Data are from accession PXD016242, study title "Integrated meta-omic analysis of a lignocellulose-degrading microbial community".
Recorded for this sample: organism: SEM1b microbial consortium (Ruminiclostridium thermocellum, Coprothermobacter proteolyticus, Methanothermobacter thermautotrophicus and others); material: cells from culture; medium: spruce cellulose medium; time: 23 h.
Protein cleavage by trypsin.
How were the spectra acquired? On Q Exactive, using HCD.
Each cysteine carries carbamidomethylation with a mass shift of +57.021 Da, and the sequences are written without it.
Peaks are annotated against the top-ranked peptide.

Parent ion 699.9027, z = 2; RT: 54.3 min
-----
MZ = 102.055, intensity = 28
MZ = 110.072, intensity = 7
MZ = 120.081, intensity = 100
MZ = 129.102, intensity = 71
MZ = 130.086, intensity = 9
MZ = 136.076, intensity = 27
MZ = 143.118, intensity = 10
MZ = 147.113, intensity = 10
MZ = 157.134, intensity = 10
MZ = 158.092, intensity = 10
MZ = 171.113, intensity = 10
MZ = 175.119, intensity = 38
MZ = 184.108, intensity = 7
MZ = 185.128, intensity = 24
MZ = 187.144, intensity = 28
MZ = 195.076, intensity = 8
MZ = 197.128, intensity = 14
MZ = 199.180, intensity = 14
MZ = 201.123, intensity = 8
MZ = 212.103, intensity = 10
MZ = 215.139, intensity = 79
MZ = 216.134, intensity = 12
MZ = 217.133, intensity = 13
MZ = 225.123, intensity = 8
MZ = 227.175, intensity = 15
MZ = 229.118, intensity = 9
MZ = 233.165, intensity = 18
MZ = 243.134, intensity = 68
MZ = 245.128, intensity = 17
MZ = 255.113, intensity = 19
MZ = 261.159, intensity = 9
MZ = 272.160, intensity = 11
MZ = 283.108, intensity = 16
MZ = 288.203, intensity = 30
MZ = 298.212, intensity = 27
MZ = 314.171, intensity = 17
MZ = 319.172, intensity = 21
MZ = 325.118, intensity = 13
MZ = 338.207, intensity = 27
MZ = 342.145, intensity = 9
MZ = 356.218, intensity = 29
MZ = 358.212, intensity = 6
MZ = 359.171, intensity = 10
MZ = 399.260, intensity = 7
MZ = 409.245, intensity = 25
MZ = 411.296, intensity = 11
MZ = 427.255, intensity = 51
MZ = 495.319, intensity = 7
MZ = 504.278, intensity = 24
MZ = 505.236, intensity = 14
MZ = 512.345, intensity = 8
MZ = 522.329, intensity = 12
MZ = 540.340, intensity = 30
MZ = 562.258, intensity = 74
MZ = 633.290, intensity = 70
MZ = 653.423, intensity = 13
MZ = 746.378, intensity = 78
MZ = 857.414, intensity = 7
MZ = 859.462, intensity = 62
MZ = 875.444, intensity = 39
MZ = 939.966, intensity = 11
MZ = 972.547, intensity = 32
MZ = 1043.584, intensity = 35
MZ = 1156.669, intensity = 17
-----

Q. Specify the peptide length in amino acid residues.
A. 14 amino acid residues.

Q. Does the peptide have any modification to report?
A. Yes. Reportable: deamidation on Q11.

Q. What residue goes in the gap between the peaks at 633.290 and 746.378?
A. The separation is 113.088, consistent with leucine or isoleucine (L/I) at residue mass 113.084.

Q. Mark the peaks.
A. y1 (175.119); y3 (319.172); y5 (505.236); y6 (562.258); y7 (633.290); y8 (746.378); y9 (859.462); y10 (972.547); y11 (1043.584); y12 (1156.669); b2 (243.134); b3 (356.218); b4 (427.255); b5 (540.340); b6 (653.423); y1-NH3 (158.092); b2-H2O (225.123); b3-H2O (338.207); b4-H2O (409.245); b5-H2O (522.329); a1 (102.055); a2 (215.139); a4 (399.260); a5 (512.345); internal IA-CO (157.134); internal IA (185.128); internal II-CO (199.180); internal II (227.175); internal IIA (298.212); internal IIAL (411.296)

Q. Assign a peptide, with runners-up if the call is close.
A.
1. EIIALLLAGGQ(deam)GSR (high)

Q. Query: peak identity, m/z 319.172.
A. Ion y3 is the peak at m/z 319.172: the last 3 residues (GSR), charge 1+.